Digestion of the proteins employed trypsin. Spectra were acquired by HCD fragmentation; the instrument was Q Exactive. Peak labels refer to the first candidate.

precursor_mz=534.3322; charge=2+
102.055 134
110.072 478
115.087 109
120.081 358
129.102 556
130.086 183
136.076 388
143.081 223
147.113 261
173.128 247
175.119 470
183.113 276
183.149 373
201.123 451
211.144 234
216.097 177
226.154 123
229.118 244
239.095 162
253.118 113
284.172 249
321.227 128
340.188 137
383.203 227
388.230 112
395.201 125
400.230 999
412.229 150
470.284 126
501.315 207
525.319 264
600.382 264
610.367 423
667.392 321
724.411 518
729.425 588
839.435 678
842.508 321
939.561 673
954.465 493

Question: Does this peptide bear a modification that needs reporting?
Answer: No, none.

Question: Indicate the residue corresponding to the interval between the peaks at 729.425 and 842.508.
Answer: A gap of 113.083 fits leucine or isoleucine (L/I), residue mass 113.084.

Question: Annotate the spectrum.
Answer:
175.119,y1
388.230,y4
501.315,y5
600.382,y6
729.425,y7
842.508,y8
939.561,y9
470.284,y9++
226.154,b2
321.227,b3-H2O
340.188,int(PIE)
102.055,E immonium

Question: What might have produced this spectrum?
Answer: {"KPIEVIVGGR": 0.99}

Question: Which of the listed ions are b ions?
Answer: b2.